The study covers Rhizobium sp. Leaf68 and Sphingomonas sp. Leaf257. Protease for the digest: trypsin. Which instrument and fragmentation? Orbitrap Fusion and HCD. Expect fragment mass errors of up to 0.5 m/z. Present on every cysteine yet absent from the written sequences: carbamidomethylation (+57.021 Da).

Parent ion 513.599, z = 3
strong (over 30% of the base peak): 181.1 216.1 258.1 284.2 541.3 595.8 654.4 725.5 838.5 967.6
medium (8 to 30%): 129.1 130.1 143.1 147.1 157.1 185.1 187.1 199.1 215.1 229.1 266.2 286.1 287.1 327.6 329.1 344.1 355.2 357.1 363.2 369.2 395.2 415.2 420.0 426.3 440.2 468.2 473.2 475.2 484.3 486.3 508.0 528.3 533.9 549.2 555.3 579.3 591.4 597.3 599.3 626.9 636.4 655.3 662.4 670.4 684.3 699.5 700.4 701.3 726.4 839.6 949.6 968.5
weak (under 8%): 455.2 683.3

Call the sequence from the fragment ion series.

The precursor, m/z 513.599 with charge state 3+, has neutral mass 1537.775 Da.

The y series goes from the C-terminus, and its starting value is water plus a proton (19.018):
y1 147.1: +128.1 = K/Q
y2 284.2: +137.1 = H
y3 355.2: +71.0 = A
y4 426.3: +71.1 = A
y5 541.3: +115.0 = D
y6 654.4: +113.1 = L/I
y7 725.5: +71.1 = A
y8 838.5: +113.0 = L/I
y9 967.6: +129.1 = E
Beyond the last y ion, up to the whole peptide (MH+): 571.2 = a gap of unknown composition

From the N-terminus, the b series, with one proton (1.007) as its origin:
b2 216.1: +215.1 = a gap (could be K/Q + S, or N + T, in either order)
b3 287.1: +71.0 = A
b ion 473.2: +186.1 = a gap (could be W, or A + D, or E + G, or S + V, in either order)
b ion 701.3: +228.1 = a gap (could be D + L/I, or E + V, or M + P, or N + N, in either order)

Joining the ladders at b 473.2 and y 967.6: 99.0 = V

From these steps alone: {215.1}A{186.1}VELALDAAH(K/Q). Mass does not tell L from I, so L stands for either.

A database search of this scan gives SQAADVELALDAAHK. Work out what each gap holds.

SQ accounts for the 215.1 gap (calc. 215.091).
AD accounts for the 186.1 gap (calc. 186.064).
Its calculated mass is 1537.774 Da, and the precursor gives 1537.775.

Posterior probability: 0.99
Assignments: {"y(7)": 725.5, "y(6)": 654.4, "b(2)": 216.1, "y(5)": 541.3, "y(8)": 838.5, "y(9)": 967.6, "y(2)": 284.2, "y(4)": 426.3, "b(7)": 701.3, "y(13)^2": 662.4, "b(3)": 287.1, "y(2)-H2O": 266.2, "y(6) isotope": 655.3, "b(2)-NH3": 199.1, "y(8)^2": 420.0, "y(8) isotope": 839.6, "y(3)": 355.2, "y(7)^2": 363.2, "y(10)^2": 533.9, "y(1)-H2O": 129.1, "y(9) isotope": 968.5, "y(6)-H2O": 636.4, "y(11)^2": 591.4, "y(12)^2": 626.9, "b(6)-NH3": 555.3, "y(9)^2": 484.3, "b(5)": 473.2, "y(1)": 147.1, "b(5)-H2O": 455.2, "b(7)-H2O": 683.3}